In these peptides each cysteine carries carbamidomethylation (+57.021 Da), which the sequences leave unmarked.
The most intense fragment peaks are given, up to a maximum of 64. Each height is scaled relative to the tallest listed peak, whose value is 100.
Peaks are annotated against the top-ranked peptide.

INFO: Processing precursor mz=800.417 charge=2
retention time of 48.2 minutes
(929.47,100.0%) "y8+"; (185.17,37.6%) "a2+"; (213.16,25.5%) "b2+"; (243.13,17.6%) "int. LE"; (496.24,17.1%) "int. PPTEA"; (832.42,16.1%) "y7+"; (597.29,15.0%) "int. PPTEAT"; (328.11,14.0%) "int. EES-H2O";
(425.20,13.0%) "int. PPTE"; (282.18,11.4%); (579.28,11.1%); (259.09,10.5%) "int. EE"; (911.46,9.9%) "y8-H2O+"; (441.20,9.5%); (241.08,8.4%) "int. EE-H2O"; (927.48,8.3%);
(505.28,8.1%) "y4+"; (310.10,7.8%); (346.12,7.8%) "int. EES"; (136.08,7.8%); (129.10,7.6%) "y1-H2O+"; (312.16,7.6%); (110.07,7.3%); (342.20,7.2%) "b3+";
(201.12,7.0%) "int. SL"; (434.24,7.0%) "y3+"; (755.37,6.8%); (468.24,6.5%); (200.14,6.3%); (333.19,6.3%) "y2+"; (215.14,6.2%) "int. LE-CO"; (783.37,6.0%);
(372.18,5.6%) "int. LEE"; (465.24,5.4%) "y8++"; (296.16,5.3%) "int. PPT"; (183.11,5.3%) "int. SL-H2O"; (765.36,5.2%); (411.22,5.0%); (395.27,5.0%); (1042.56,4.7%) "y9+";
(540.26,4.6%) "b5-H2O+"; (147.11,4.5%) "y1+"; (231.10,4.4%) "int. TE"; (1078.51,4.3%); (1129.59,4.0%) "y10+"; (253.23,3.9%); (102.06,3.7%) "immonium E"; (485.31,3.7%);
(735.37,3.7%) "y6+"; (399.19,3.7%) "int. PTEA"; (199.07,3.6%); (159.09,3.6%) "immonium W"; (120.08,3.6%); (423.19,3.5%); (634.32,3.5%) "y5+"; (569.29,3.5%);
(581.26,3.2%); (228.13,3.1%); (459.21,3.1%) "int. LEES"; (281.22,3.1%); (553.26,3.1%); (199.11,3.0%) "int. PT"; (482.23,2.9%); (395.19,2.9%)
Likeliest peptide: VLEESLPPTEATWK, probability 0.99
Modified residues: none
Protein match: Laminin subunit alpha-4 (LAMA4, Q16363)
Precursor neutral mass: 1598.819 Da

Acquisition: Sample species: Homo sapiens. Sample details: material: cell culture supernatant; extract: secreted protein fraction; treatment: interleukin 1-beta; method: data-dependent LC-MS/MS, Q Exactive, label-free. The proteins were cleaved with trypsin. The fragmentation method was HCD.